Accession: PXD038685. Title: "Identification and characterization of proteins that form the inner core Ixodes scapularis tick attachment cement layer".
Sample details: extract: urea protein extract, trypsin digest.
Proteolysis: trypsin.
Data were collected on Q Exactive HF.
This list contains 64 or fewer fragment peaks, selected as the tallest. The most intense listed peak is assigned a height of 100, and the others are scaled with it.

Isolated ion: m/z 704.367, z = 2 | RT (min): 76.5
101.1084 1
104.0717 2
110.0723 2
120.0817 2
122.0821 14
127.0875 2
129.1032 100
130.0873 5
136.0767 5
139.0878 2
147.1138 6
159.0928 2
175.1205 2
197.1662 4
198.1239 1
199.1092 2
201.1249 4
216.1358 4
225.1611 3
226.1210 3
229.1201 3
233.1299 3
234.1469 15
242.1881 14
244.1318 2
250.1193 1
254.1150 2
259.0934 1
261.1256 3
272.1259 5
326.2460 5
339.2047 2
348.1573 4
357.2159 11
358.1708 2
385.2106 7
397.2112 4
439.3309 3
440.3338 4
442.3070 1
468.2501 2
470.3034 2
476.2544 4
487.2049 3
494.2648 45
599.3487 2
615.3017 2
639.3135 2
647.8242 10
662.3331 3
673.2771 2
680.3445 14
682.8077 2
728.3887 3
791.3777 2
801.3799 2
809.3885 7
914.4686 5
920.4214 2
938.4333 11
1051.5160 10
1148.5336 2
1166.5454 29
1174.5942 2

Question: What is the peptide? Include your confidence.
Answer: LKDLEEWPYSK [0.99]

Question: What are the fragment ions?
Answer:
mz,ion
101.1084,K immonium
129.1032,y1-H2O
130.0873,y1-NH3
136.0767,Y immonium
147.1138,y1
159.0928,W immonium
201.1249,DL-CO internal
216.1358,y2-H2O
225.1611,b2-NH3
229.1201,DL internal
233.1299,PY-CO internal
234.1469,y2
242.1881,b2
244.1318,KD internal
259.0934,EE internal
261.1256,PY internal
339.2047,b3-H2O
348.1573,PYS internal
357.2159,b3
397.2112,y3
442.3070,a4
470.3034,b4
476.2544,y4-H2O
487.2049,DLEE internal
494.2648,y4
599.3487,b5
639.3135,y10-NH3^2
647.8242,y10^2
662.3331,y5-H2O
680.3445,y5
728.3887,b6
791.3777,y6-H2O
809.3885,y6
914.4686,b7
920.4214,y7-H2O
938.4333,y7
1051.5160,y8
1148.5336,y9-H2O
1166.5454,y9
1174.5942,b9

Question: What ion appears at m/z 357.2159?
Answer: m/z 357.2159 is identified as b3, representing the first 3 residues (LKD), charge 1+.

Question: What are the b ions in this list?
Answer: b2, b3, b4, b5, b6, b7 and b9.

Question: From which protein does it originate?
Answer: Putative vitellogenin-1 (A0A4D5RGV6, Ixodes scapularis), residues 682 to 692; number of other genes with the same peptide: 2.

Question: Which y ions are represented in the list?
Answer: y1, y2, y3, y4, y5, y6, y7, y8, y9 and y10.